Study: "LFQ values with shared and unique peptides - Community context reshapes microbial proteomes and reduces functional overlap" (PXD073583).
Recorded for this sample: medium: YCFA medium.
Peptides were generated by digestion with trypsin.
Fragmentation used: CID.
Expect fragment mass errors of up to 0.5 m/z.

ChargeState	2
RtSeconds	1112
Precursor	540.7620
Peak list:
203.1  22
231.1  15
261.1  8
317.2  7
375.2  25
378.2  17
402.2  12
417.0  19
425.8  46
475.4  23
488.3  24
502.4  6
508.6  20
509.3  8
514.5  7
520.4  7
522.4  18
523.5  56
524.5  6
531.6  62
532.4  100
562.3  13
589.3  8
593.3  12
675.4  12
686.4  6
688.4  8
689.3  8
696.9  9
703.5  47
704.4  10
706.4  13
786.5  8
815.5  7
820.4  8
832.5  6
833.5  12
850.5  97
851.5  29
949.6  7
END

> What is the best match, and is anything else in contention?
MVM[Oxidation]NTLNNK
P(correct): 99%
Close rivals: none in contention

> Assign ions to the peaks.
203.1 = a2, 231.1 = b2, 261.1 = y2, 375.2 = y3, 378.2 = b3, 425.8 = y7++, 475.4 = y8++, 488.3 = y4, 531.6 = precursor-H2O++, 589.3 = y5, 593.3 = b5, 686.4 = y6-NH3, 688.4 = b6-H2O, 703.5 = y6, 704.4 = y6 iso1, 706.4 = b6, 820.4 = b7, 832.5 = y7-H2O, 833.5 = y7-NH3, 850.5 = y7, 851.5 = y7 iso1, 949.6 = y8